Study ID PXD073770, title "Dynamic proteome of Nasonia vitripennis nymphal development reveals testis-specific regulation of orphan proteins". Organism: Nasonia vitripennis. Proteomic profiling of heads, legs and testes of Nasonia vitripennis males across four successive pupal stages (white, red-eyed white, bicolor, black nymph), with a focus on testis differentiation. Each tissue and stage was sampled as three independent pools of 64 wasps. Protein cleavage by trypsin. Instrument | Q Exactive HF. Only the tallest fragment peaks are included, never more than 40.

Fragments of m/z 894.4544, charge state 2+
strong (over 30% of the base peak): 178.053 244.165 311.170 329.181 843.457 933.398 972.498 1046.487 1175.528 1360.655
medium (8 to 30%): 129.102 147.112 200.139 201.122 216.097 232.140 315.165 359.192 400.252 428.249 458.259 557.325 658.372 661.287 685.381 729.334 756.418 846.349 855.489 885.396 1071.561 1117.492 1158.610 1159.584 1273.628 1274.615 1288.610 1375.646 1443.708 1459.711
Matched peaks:
* 147.11 = y1
* 244.17 = y2
* 359.19 = y3
* 458.26 = y4
* 557.33 = y5
* 658.37 = y6
* 843.46 = y8
* 972.50 = y9
* 1071.56 = y10
* 1158.61 = y11
* 1273.63 = y12
* 1360.66 = y13
* 1459.71 = y14
* 201.12 = b2
* 329.18 = b3
* 428.25 = b4
* 129.10 = y1-H2O
* 311.17 = b3-H2O
* 400.25 = a4
* 216.10 = int(SQ)
* 315.17 = int(SQV)
Best candidate: LSQVSDSVEGQTVVDPK (prob. 99%)
Theoretical neutral mass: 1786.8949 Da
Precursor mass error: -0.3 ppm
Intensity explained: 57%
Cleavages seen: 14 of 16
Source protein: Pre-mRNA-processing factor 6 (100120585, A0A7M7LM31)
Protein's organism: Nasonia vitripennis
Observed mass: 1786.894 Da
Looks chimeric with: LADNSLEISNANEADGR/2 at m/z 894.92, with y2 232.14, y6 661.29, y9 933.40, y10 1046.49, y11 1175.53, y12 1288.61, y13 1375.65